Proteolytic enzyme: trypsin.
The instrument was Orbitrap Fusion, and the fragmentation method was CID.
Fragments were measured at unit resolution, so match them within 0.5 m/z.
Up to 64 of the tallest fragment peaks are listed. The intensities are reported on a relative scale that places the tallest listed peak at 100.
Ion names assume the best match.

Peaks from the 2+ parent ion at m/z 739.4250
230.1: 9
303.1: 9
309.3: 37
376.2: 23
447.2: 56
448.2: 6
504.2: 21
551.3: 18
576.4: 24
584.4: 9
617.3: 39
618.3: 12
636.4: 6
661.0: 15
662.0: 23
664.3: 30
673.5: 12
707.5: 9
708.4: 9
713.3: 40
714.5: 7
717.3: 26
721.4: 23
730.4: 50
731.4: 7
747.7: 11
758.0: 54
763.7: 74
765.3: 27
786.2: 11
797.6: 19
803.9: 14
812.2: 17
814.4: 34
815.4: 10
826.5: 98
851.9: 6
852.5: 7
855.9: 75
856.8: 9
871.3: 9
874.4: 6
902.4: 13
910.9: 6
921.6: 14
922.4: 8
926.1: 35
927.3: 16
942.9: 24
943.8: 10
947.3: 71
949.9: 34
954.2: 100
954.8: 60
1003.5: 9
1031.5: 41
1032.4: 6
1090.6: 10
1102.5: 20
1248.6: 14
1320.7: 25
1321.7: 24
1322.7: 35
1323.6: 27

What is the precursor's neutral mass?
1476.835 Da. Working: subtract the proton mass 1.00728 from the m/z, then multiply by 2.

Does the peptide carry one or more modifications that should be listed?
Yes, it bears a TMT 6/10/11-plex tag on the N-terminus and a TMT 6/10/11-plex tag on K9.

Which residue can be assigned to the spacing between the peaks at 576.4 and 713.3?
It works out to 136.9, which fits histidine (H) (residue mass 137.1).

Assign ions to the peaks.
376.2 is y1 +K(tmt); 447.2 is y2 +A; 576.4 is y3 +E; 713.3 is y4 +H; 814.4 is y5 +T; 1090.6 is y7 +YL; 551.3 is b3 +(tmt)-GTY; 664.3 is b4 +L; 765.3 is b5 +T; 902.4 is b6 +H; 1031.5 is b7 +E; 1102.5 is b8 +A; 636.4 is a4; 874.4 is a6; 1003.5 is a7; 730.4 is p-H2O^2; 448.2 is y2 isotope; 714.5 is y4 isotope; 815.4 is y5 isotope; 1032.4 is b7 isotope

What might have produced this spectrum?
(tmt)-GTYLTHEAK(tmt) 99%